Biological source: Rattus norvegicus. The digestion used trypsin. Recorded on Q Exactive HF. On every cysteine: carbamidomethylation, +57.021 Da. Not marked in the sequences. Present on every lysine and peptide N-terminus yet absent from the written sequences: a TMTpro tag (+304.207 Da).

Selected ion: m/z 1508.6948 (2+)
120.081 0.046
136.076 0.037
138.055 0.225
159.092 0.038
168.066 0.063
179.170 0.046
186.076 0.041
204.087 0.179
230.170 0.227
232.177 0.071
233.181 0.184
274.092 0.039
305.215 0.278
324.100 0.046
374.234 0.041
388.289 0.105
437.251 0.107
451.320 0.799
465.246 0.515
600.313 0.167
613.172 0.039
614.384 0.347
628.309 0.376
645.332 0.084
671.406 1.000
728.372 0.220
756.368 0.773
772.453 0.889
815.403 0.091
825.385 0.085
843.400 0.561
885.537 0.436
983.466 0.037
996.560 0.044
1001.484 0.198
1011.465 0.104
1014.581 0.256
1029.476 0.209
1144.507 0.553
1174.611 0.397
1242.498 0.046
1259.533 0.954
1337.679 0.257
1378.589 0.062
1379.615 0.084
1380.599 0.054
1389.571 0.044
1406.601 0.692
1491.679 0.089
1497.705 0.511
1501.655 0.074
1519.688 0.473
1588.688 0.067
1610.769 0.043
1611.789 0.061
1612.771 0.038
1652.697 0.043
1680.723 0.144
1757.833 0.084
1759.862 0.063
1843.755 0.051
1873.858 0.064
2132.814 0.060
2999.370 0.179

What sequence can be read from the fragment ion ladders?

For the precursor at m/z 1508.6948 in charge state 2+, the neutral mass is 3015.375 Da.

y series (read from the C-terminus; start 19.018, water plus a proton):
y1 451.320: +432.302 = K(+304.21)
y2 614.384: +163.064 = Y
y3 671.406: +57.022 = G
y4 772.453: +101.047 = T
y5 885.537: +113.084 = L/I
y6 1014.581: +129.044 = E
y7 1174.611: +160.030 = C(+57.02)
y8 1337.679: +163.068 = Y
y9 1497.705: +160.026 = C(+57.02)
Spacing between the final y ion and MH+: 1518.68 = an unassigned stretch

We read the b series from the N-terminus, starting from a proton (1.007):
b1 465.246: +464.239 = C(+57.02) with the terminal +304.21
b2 628.309: +163.063 = Y
b3 756.368: +128.059 = Q
b4 843.400: +87.032 = S
b5 1029.476: +186.076 = W
b6 1144.507: +115.031 = D
b7 1259.533: +115.026 = D
b8 1406.601: +147.068 = F
b9 1519.688: +113.087 = L/I

Matched to CYQSWDDFICYCELTGYK, 3015.374 Da calc. The masses do not tell L from I, so that choice is not read from the ladders.

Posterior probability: 0.99
Fragment ions: 671.41 (y3+), 1259.53 (b7+), 772.45 (y4+), 451.32 (y1+), 756.37 (b3+), 1406.60 (b8+), 843.40 (b4+), 1144.51 (b6+), 465.25 (b1+), 1497.71 (y9+), 1519.69 (b9+), 885.54 (y5+), 1174.61 (y7+), 628.31 (b2+), 614.38 (y2+), 305.22 (cleaved tag), 1337.68 (y8+), 1014.58 (y6+), 728.37 (a3+), 1029.48 (b5+), 1001.48 (a5+), 600.31 (a2+), 437.25 (a1+), 1011.47 (b5-H2O+), 815.40 (a4+), 825.39 (b4-H2O+), 1242.50 (b7-NH3+), 324.10 (int. CY), 120.08 (Imm-F), 996.56 (y6-H2O+), 1389.57 (b8-NH3+), 613.17 (int. CYCE), 159.09 (Imm-W), 136.08 (Imm-Y)